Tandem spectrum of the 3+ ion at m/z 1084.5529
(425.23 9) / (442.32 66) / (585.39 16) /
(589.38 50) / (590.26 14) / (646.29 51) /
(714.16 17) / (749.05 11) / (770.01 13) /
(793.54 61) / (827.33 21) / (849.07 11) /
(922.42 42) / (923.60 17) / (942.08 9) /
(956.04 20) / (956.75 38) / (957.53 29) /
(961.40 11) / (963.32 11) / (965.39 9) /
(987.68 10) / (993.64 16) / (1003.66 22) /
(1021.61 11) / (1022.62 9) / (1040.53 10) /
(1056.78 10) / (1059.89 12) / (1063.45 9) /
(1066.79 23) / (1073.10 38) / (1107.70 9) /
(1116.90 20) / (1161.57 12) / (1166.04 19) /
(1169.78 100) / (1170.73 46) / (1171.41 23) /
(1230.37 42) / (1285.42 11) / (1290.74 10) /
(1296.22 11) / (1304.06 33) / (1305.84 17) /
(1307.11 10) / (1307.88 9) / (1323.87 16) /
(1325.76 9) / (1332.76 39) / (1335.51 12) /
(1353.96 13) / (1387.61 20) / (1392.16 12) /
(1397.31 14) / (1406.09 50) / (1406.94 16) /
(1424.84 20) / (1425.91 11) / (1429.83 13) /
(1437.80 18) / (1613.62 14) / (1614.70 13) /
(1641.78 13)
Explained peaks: y4-NH3 (425.23), y4 (442.32), y5 (589.38), y5 isotope (590.26), y6 (646.29), y7 (793.54), b5 (827.33), y8 (922.42), y8 isotope (923.60), y19²⁺ (993.64), y9-H2O (1003.66), y9 (1021.61), y9 isotope (1022.62), b7 (1056.78), b18²⁺ (1066.79), b20²⁺ (1166.04), b8 (1169.78), b8 isotope (1170.73), b21²⁺ (1230.37), b22²⁺ (1304.06), b10 (1353.96), b24²⁺ (1406.09), b11 (1424.84), b11 isotope (1425.91)
Peptide call: [+229.1629]-ANWILDNLPSASTSSTDEVVEFGFPLGR, probability 99%
Modifications: a TMT 6/10/11-plex tag on the N-terminus; Precursor error: +0.6 ppm; Explained intensity: 55%; Neutral mass: 3250.637 Da

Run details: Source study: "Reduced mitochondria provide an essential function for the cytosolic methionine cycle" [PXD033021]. Sample from Paratrimastix pyriformis. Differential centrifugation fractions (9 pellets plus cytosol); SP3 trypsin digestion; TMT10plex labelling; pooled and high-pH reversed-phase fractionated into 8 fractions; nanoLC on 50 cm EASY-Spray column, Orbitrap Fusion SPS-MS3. Sample details: material: cells; tmt channels: differential centrifugation subcellular fractions (LOPIT). Digestion enzyme: trypsin. Acquisition details: instrument Orbitrap Fusion, fragmentation CID. Low-resolution MS/MS; allow 0.5 m/z on fragment masses.